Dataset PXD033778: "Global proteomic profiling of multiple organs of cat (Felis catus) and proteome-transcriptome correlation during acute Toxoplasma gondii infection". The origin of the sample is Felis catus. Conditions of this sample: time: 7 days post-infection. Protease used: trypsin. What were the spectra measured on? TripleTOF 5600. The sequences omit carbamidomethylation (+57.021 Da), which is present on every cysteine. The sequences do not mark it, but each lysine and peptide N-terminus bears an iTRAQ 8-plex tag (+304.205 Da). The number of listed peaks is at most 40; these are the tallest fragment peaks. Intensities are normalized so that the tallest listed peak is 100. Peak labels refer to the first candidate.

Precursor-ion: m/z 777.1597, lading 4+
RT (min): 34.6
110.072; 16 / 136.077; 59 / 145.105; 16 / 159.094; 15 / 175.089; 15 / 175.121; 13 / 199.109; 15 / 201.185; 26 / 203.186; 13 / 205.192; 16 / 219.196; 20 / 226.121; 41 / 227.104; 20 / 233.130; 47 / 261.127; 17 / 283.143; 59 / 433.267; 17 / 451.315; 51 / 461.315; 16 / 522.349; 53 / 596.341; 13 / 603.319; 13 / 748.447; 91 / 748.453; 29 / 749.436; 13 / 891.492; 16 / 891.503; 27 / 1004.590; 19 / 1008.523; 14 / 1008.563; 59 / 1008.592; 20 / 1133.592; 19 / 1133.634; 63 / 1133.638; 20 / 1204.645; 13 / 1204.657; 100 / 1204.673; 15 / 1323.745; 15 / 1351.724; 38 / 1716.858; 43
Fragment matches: {"451.315": "y1 +K", "522.349": "y2 +A", "748.453": "y4 +PE", "1008.563": "y6 +PY", "461.315": "b1 +R", "891.503": "b5", "1004.590": "b6 +L", "1133.634": "b7 +E", "1204.657": "b8 +A", "1351.724": "b9 +F", "1716.858": "b12 +YSD", "1323.745": "a9", "199.109": "internal-PE-CO", "226.121": "internal-PQ", "227.104": "internal-PE", "283.143": "internal-PQG", "136.077": "immonium Y"}
Best match: RGPFELEAFYSDPQGVPYPEAK - near certain, 99%
PTMs: only the fixed ones | Chemical formula: C130[13C]14H213N33[15N]2O41 | Calculated mass: 3104.6069 Da | Error: +0.9 ppm | Backbone bonds with an ion: 11 of 21 | Organism: Felis catus | Neutral mass: 3104.610 Da | Residues the ladder does not order: G2-E5, Y10-D12, P13-V16, P17-Y18, P19-E20